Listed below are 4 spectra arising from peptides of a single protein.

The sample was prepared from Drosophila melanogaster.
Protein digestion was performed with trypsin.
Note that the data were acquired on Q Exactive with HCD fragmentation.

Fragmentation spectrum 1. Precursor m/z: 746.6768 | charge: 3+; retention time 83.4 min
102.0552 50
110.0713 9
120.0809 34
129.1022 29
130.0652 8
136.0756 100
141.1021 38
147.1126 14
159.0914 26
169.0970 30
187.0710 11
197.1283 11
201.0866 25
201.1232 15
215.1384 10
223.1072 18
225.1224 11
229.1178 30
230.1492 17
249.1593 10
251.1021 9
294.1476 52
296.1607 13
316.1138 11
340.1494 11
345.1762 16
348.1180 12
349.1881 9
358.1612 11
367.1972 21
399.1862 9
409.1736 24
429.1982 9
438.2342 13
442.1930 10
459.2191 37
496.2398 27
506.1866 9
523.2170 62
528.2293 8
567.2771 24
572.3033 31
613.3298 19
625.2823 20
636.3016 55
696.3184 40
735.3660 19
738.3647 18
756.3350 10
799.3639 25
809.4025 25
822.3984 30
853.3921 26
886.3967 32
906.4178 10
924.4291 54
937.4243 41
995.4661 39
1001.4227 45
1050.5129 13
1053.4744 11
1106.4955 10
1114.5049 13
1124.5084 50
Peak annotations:
  147.1126 y1
  294.1476 y2
  409.1736 y3
  523.2170 y4
  636.3016 y5
  799.3639 y6
  886.3967 y7
  1001.4227 y8
  1114.5049 y9
  169.0970 b2
  367.1972 b4
  438.2342 b5
  567.2771 b6
  696.3184 b7
  809.4025 b8
  924.4291 b9
  995.4661 b10
  1124.5084 b11
  129.1022 y1-H2O
  230.1492 y2-CH4SO
  345.1762 y3-CH4SO
  459.2191 y4-CH4SO
  506.1866 y4-NH3
  572.3033 y5-CH4SO
  735.3660 y6-CH4SO
  822.3984 y7-CH4SO
  937.4243 y8-CH4SO
  1050.5129 y9-CH4SO
  349.1881 b4-H2O
  906.4178 b9-H2O
  1106.4955 b11-H2O
  141.1021 a2
  187.0710 int. DA
  201.0866 int. AE
  201.1232 int. LD-CO
  223.1072 int. SY-CO
  229.1178 int. LD
  251.1021 int. SY
  296.1607 int. PPT
  316.1138 int. DAE
  340.1494 int. ELD-H2O
  358.1612 int. ELD
  399.1862 int. PTAE
  429.1982 int. ELDA
  496.2398 int. PPTAE
  528.2293 int. PTAEE
  625.2823 int. PPTAEE
  102.0552 E immonium
  136.0756 Y immonium
Rank 1: APPTAEELDAELDSYINDM[+15.9949]K
P(correct): 0.99

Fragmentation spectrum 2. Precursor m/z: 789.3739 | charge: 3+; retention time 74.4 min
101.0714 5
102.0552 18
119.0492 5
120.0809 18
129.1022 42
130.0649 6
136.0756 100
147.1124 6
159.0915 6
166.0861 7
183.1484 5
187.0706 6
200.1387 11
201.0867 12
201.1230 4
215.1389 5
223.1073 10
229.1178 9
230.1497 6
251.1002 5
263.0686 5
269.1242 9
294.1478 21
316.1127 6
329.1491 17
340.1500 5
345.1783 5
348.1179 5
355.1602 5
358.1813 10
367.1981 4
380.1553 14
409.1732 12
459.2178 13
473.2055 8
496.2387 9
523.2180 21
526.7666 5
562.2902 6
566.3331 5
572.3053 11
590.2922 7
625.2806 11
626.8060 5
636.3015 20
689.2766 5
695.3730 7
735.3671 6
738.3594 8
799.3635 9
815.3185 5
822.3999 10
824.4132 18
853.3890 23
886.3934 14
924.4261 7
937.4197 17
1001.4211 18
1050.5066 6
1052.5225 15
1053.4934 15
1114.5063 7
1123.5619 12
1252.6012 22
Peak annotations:
  147.1124 y1
  294.1478 y2
  409.1732 y3
  523.2180 y4
  636.3015 y5
  799.3635 y6
  886.3934 y7
  1001.4211 y8
  1114.5063 y9
  200.1387 b2
  566.3331 b6
  695.3730 b7
  824.4132 b8
  1052.5225 b10
  526.7666 b10++
  1123.5619 b11
  1252.6012 b12
  626.8060 b12++
  129.1022 y1-H2O
  230.1497 y2-CH4SO
  345.1783 y3-CH4SO
  459.2178 y4-CH4SO
  572.3053 y5-CH4SO
  735.3671 y6-CH4SO
  822.3999 y7-CH4SO
  937.4197 y8-CH4SO
  1050.5066 y9-CH4SO
  187.0706 int. DA
  201.0867 int. AE
  201.1230 int. LD-CO
  223.1073 int. SY-CO
  229.1178 int. LD
  251.1002 int. SY
  263.0686 int. DM[+15.9949]
  316.1127 int. DAE
  367.1981 int. APPT
  496.2387 int. PPTAE
  625.2806 int. PPTAEE
  102.0552 E immonium
  136.0756 Y immonium
Rank 1: KAPPTAEELDAELDSYINDM[+15.9949]K
P(correct): 0.99

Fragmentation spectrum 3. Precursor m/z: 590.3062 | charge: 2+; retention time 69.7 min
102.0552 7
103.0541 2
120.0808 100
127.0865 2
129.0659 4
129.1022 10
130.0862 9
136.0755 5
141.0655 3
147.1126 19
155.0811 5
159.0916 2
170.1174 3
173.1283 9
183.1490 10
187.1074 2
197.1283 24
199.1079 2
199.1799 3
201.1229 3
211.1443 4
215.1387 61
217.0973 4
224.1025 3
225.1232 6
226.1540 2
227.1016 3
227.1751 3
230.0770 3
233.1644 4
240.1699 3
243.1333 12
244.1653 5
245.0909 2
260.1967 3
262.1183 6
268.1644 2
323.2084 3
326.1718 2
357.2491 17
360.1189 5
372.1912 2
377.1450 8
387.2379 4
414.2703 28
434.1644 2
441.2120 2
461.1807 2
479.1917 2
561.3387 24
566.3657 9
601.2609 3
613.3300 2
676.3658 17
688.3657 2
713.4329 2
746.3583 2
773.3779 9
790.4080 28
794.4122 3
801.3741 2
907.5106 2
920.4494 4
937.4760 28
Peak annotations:
  147.1126 y1
  260.1967 y2
  357.2491 y3
  414.2703 y4
  561.3387 y5
  676.3658 y6
  790.4080 y7
  937.4760 y8
  243.1333 b2
  129.1022 y1-H2O
  130.0862 y1-NH3
  773.3779 y7-NH3
  920.4494 y8-NH3
  225.1232 b2-H2O
  372.1912 b3-H2O
  601.2609 b5-H2O
  102.0552 a1
  215.1387 a2
  127.0865 int. GP-CO
  155.0811 int. GP
  183.1490 int. PI-CO
  211.1443 int. PI
  230.0770 int. ND
  262.1183 int. FN
  268.1644 int. GPI
  377.1450 int. FND
  434.1644 int. NDFG
  120.0808 F immonium
Rank 1: ELFNDFGPIK
P(correct): 0.99

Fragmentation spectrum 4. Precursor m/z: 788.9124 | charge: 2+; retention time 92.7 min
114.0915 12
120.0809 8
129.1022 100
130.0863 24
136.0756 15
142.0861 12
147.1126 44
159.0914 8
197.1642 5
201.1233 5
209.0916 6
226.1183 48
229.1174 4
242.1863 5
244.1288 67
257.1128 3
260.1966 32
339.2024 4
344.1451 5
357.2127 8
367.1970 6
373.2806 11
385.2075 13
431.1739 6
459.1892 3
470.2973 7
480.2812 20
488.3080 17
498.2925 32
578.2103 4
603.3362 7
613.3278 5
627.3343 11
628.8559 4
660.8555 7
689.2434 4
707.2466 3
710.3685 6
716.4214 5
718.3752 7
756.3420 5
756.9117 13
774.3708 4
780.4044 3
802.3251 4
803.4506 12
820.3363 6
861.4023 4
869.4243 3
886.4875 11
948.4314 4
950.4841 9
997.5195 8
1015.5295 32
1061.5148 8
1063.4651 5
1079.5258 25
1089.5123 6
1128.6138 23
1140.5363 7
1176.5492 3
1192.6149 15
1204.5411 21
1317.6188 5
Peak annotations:
  147.1126 y1
  260.1966 y2
  373.2806 y3
  488.3080 y4
  603.3362 y5
  716.4214 y6
  803.4506 y7
  950.4841 y8
  1079.5258 y9
  1192.6149 y10
  660.8555 y11++
  718.3752 y12++
  142.0861 b1
  257.1128 b2
  385.2075 b3
  498.2925 b4
  627.3343 b5
  774.3708 b6
  861.4023 b7
  1089.5123 b9
  1204.5411 b10
  1317.6188 b11
  129.1022 y1-H2O
  130.0863 y1-NH3
  242.1863 y2-H2O
  470.2973 y4-H2O
  886.4875 y8-CH4SO
  1015.5295 y9-CH4SO
  1061.5148 y9-H2O
  1128.6138 y10-CH4SO
  628.8559 y11-CH4SO++
  367.1970 b3-H2O
  480.2812 b4-H2O
  710.3685 b6-CH4SO
  1140.5363 b10-CH4SO
  114.0915 a1
  229.1174 a2
  357.2127 a3
  1176.5492 a10
  756.9117 precursor-CH4SO++
  780.4044 precursor-NH3++
  201.1233 int. SL
  244.1288 int. DK
  344.1451 int. LDD
  431.1739 int. SLDD
Rank 1: [+42.0106]-VDKIEM[+15.9949]SLDDIIK
P(correct): 0.99

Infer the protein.
LD24793p (Ref1, Q9V3E7).

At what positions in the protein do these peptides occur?
VDKIEMSLDDIIK (2-14), ELFNDFGPIK (127-136), KAPPTAEELDAELDSYINDMK (245-265), APPTAEELDAELDSYINDMK (246-265).

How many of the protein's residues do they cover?
Covered residues: 44/266 (17%).